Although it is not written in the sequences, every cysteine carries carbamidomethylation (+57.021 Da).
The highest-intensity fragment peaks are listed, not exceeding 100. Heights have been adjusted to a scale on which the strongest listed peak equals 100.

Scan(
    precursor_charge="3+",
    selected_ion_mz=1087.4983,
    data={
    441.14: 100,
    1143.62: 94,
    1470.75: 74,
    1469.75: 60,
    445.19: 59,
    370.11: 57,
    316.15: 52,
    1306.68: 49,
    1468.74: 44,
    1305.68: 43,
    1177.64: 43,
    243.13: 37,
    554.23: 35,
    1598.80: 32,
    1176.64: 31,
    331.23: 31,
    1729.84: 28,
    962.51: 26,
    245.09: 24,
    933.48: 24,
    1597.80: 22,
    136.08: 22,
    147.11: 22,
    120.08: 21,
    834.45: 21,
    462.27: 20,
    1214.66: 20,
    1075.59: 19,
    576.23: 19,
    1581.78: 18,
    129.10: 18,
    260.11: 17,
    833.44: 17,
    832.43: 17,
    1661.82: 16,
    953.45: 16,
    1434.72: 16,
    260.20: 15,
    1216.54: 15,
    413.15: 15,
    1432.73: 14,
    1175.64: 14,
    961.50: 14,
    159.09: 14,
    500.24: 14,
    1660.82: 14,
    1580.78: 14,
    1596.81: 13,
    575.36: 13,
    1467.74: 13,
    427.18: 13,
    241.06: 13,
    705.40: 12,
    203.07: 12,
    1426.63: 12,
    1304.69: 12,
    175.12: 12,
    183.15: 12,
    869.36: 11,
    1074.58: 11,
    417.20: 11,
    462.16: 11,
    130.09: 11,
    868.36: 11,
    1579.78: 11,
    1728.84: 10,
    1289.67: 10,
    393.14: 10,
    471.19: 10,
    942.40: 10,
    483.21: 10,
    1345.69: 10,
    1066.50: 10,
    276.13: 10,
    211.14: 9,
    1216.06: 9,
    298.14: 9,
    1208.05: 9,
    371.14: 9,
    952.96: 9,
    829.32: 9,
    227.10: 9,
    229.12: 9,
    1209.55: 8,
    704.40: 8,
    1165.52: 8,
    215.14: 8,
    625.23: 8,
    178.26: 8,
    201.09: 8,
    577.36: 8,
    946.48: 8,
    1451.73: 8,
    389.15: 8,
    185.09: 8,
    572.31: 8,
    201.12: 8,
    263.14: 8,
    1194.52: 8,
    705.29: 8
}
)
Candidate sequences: {"NDYSYWLSTPEPM[Oxidation]PMSMAPITGENIRPF": "60%", "NDYSYWLSTPEP[Oxidation]MPMSMAPITGENIRPF": "20%", "NDYSYWLSTPEPMPM[Oxidation]SMAPITGENIRPF": "10%"}
Protein's organism: Homo sapiens
Measured neutral mass: 3259.473 Da
Peak annotations (top candidate): y10 = 1143.62, y8 = 933.48, immonium Y = 136.08, immonium F = 120.08, y11 = 1214.66, y7 = 832.43, y15 13C = 1661.82, y17(2+) 13C = 953.45, y13 = 1432.73, immonium W = 159.09, y15 = 1660.82, b4-H2O = 462.16, b3 = 393.14, b7 = 942.40, y12 = 1345.69, y17(2+) = 952.96, b6 = 829.32, b5-H2O = 625.23, y10(2+) = 572.31, y2 = 263.14

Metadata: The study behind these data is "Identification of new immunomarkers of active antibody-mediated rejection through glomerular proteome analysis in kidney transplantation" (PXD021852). Organism of origin: Homo sapiens. Sample conditions: material: laser-microdissected glomeruli from FFPE kidney allograft biopsy. Digestion: trypsin. The data come from Orbitrap Fusion Lumos.